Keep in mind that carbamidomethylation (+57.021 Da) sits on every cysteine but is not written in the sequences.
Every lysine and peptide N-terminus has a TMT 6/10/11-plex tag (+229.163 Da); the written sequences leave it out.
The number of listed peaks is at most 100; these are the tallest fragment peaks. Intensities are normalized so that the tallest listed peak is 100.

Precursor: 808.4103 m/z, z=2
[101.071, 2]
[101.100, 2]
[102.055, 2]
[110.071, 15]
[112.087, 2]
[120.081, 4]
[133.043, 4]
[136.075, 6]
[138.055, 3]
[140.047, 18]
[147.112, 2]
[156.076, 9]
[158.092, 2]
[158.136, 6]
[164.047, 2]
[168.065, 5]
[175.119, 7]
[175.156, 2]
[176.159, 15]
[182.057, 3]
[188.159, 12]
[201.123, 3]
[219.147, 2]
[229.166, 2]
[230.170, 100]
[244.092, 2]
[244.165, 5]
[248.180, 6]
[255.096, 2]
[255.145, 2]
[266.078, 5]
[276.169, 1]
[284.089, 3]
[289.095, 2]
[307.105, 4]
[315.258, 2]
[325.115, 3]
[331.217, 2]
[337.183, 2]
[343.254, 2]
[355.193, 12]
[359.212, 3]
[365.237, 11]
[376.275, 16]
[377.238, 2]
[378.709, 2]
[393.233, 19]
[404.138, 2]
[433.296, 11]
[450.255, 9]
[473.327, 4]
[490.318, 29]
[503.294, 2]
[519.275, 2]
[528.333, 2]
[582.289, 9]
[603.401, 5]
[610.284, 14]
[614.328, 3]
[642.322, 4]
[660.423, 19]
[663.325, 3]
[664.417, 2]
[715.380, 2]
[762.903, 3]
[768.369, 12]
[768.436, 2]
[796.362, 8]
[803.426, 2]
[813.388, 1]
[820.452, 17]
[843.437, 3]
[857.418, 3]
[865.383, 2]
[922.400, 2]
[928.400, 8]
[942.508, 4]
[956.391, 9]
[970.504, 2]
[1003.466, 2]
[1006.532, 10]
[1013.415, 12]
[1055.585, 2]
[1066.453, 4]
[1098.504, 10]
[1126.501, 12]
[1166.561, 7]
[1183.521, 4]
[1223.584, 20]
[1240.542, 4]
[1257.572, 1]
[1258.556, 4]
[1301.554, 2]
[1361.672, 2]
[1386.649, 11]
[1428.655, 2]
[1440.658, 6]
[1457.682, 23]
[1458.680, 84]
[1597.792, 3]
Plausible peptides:
1. YGCWCGLGGK: 99%
Formula: C66[13C]8H112N16[15N]2O18S2; Calculated mass: 1614.8052 Da; Precursor error: +0.5 ppm; Explained intensity: 51%; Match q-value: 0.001; Protein match: Phospholipase A2-like central domain-containing protein (NEMVEDRAFT_v1g105508, A7S5K1); Residues: 38-47; Measured neutral mass: 1614.806 Da
Fragment matches:
mz,ion
133.043,imm(C(cam))
136.075,imm(Y)
230.170,tag ion
365.237,a1+
376.275,y1+
393.233,b1+
404.138,int(GCW)
433.296,y2+
450.255,b2+
490.318,y3+
582.289,a3+
603.401,y4+
610.284,b3+
660.423,y5+
768.369,a4+
796.362,b4+
803.426,y6-NH3+
820.452,y6+
928.400,a5+
956.391,b5+
1006.532,y7+
1013.415,b6+
1098.504,a7+
1126.501,b7+
1166.561,y8+
1183.521,b8+
1223.584,y9+
1240.542,b9+

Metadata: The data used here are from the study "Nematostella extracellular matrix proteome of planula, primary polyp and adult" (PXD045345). The material is from Nematostella vectensis. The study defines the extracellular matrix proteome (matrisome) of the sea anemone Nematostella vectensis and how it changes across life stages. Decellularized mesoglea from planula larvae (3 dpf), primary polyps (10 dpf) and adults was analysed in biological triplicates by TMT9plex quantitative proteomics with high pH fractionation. Recorded for this sample: material: decellularized mesoglea (extracellular matrix). Enzyme used for proteolysis: trypsin. Spectra from Q Exactive.